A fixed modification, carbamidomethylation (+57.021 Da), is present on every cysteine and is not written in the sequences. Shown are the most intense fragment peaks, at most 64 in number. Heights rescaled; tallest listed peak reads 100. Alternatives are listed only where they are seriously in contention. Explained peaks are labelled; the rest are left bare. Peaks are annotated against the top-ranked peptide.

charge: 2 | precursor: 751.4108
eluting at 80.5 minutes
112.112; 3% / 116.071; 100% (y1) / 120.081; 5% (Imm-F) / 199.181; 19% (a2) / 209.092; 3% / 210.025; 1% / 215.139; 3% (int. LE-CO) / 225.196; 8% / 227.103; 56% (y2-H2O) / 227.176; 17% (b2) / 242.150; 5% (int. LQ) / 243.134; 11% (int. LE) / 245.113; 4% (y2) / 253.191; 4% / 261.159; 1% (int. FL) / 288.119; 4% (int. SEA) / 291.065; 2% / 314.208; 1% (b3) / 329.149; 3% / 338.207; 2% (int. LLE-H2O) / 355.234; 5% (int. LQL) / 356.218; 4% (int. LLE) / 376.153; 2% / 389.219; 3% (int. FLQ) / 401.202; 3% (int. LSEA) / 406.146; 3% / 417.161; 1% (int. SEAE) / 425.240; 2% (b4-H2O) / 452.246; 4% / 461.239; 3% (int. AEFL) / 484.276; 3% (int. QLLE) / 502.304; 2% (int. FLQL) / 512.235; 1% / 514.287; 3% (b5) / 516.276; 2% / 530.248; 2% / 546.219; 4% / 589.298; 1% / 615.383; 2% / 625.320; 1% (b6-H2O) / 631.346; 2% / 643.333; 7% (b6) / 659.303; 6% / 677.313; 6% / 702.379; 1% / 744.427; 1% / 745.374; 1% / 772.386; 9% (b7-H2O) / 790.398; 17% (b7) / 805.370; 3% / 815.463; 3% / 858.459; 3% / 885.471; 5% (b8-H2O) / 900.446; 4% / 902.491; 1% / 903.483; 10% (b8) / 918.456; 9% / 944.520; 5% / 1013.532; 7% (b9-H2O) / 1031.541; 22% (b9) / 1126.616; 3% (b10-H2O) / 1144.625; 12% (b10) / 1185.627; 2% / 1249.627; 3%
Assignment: LLSEAEFLQLLEP [confident, 99%]
Molecular formula: C70H112N14O22
Calculated monoisotopic mass: 1500.8076 Da
Precursor mass error: -0.3 ppm
Cleavages seen: 10 of 12
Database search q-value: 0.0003
Protein match: DNA ligase (ligA, P72588)
Protein positions: 657-669
Species: Synechocystis sp.

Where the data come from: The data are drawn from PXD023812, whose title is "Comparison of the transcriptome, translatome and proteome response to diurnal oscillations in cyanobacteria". Derived from Synechocystis sp. PCC 6803 substr. GT-I. Experimental condition: strain: PCC 6803 substrain GT-I; material: cells; medium: BG-11; setting: turbidostat photobioreactor, artificial day-night light regime, 7% CO2. Cleavage enzyme: trypsin. The measurements used Q Exactive HF as the mass spectrometer and HCD for fragmentation.